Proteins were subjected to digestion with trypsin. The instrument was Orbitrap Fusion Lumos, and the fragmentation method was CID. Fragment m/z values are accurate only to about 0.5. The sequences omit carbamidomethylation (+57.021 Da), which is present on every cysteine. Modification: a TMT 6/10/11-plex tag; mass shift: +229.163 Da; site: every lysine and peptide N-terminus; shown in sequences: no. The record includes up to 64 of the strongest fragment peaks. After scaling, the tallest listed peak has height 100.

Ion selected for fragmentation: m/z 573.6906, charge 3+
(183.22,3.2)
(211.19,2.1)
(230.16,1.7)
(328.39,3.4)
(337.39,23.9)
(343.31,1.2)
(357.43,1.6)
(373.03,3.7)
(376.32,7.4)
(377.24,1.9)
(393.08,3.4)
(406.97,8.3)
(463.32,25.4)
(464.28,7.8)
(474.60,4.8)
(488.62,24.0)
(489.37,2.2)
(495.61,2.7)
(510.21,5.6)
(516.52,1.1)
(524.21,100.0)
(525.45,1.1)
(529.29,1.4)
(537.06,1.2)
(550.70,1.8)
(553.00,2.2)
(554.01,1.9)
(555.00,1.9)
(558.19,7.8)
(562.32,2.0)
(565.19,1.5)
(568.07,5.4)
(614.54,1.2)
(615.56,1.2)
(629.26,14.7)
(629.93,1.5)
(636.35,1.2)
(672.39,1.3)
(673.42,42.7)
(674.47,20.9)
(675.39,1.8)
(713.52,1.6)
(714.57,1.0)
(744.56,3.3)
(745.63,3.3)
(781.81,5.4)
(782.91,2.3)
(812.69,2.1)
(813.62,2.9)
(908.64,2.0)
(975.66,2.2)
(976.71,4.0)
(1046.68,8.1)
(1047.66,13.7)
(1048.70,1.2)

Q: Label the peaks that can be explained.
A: y1 (376.32), y2 (463.32), y4 (673.42), y4²⁺ (337.39), y5 (744.56), y5²⁺ (373.03), b5 (812.69), b5²⁺ (406.97), b6 (975.66), b6²⁺ (488.62), b7 (1046.68), b7²⁺ (524.21), b9²⁺ (629.26), y1 13C (377.24), y2 13C (464.28), y4 13C (674.47)

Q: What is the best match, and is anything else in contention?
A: REVVVYAPLSK
Certainty: very high

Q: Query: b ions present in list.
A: b5, b6, b7 and b9.

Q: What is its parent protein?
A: Lymphoid-specific helicase (HELLS, Q9NRZ9), residues 464 to 474.

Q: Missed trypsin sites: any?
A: Cleavage did not occur after R1; the total is 1.